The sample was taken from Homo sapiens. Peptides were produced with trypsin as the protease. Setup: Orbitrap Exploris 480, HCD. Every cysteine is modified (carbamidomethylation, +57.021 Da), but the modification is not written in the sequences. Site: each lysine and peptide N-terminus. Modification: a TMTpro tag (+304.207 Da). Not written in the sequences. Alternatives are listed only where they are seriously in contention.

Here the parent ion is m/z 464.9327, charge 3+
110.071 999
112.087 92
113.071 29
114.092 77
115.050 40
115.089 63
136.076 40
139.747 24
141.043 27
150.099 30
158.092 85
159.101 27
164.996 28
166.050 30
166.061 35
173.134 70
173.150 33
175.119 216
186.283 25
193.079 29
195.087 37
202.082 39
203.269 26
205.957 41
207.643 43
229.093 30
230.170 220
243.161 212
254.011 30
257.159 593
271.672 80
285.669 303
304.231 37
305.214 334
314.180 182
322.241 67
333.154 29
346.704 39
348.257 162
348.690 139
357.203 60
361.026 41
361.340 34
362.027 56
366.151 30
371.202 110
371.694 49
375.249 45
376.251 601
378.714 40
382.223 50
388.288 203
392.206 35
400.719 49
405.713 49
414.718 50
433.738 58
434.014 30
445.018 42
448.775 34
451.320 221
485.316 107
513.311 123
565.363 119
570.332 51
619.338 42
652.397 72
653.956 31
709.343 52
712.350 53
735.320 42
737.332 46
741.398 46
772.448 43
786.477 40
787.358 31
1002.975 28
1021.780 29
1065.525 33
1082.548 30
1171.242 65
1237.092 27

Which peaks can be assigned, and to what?
451.32,y1
565.36,y2
652.40,y3
376.25,b1
513.31,b2
257.16,b2(2+)
570.33,b3
285.67,b3(2+)
314.18,b4(2+)
741.40,b5
371.20,b5(2+)
414.72,b6(2+)
405.71,b6-18(2+)
348.26,a1
485.32,a2
115.05,internal GG
195.09,internal HG
202.08,internal NS
229.09,internal GGN
366.15,internal HGGN
110.07,imm H
305.21,whole tag

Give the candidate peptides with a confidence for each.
{"AHGGNSNK": "99%"}

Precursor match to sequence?
Compared with the calculated m/z (464.9328), the error amounts to -0.3 ppm.

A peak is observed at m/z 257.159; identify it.
Peak at m/z 257.159, assigned b2(2+): the first 2 residues (AH), charge 2+.

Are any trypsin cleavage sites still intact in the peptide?
It has none.